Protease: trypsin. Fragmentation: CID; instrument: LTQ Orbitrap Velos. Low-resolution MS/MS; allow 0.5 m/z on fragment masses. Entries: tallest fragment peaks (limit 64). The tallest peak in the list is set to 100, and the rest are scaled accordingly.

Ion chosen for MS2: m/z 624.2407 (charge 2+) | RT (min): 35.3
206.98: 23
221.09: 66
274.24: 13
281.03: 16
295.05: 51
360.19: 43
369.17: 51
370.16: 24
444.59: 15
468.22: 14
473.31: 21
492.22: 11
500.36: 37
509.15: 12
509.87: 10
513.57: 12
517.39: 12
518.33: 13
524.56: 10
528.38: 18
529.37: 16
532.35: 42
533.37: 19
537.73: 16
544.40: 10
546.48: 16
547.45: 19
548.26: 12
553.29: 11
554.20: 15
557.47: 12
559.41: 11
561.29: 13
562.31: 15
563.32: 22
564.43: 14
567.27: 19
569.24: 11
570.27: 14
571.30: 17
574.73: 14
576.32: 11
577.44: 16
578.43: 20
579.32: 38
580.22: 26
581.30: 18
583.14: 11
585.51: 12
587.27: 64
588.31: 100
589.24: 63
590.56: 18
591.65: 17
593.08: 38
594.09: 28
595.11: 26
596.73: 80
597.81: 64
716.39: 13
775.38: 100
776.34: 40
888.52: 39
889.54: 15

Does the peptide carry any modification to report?
Yes. Reportable: phosphorylation on Y5.

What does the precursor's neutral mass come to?
By the relation M = (m/z − 1.00728) × 2, M is 1246.467 Da.

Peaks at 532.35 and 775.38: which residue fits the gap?
Difference 243.03, in line with tyrosine (Y) with phosphorylation (residue mass 243.03).

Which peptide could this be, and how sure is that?
DDELY(+79.97)EEVR
Assignment confidence: very high
Alternative assignments: none found

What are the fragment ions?
775.38 (y5) | 360.19 (b3) | 532.35 (y4) | 776.34 (y5 iso1) | 888.52 (y6) | 473.31 (b4) | 533.37 (y4 iso1) | 889.54 (y6 iso1) | 274.24 (y2) | 716.39 (b5)

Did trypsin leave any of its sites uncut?
Missed sites: 0.

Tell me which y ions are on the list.
y2, y4, y5 and y6.

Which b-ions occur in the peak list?
b3, b4 and b5.